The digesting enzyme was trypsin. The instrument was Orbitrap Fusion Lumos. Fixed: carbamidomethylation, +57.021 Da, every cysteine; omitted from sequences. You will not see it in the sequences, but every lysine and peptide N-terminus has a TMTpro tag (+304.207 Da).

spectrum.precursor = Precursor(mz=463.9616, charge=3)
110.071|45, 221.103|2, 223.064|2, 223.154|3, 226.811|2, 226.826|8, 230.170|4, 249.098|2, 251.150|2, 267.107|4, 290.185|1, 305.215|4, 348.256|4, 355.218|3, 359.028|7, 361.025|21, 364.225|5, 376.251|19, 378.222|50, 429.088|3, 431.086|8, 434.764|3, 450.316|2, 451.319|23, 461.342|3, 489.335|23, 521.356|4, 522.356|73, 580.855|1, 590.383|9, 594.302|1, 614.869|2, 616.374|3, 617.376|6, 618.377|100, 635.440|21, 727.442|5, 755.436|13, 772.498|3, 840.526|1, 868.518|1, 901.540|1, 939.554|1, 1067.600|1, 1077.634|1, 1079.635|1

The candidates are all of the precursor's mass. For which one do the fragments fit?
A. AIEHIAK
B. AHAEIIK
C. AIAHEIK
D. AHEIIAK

Chosen: A (AIEHIAK). Matched b and y ions stand at 13 for A, 3 for B, 5 for C and 9 for D.

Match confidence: very strong
Explained peaks: b(3) = 618.377; y(2) = 522.356; b(4)++ = 378.222; H immonium = 110.071; b(2) = 489.335; y(1) = 451.319; y(3) = 635.440; b(1) = 376.251; b(4) = 755.436; a(3) = 590.383; a(4) = 727.442; cleaved tag = 305.215; a(1) = 348.256; internal EH = 267.107; internal HI-CO = 223.154; a(2) = 461.342; y(4) = 772.498; b(5)++ = 434.764; internal EH-H2O = 249.098; internal HI = 251.150; b(5) = 868.518; a(5) = 840.526; y(5) = 901.540; b(6) = 939.554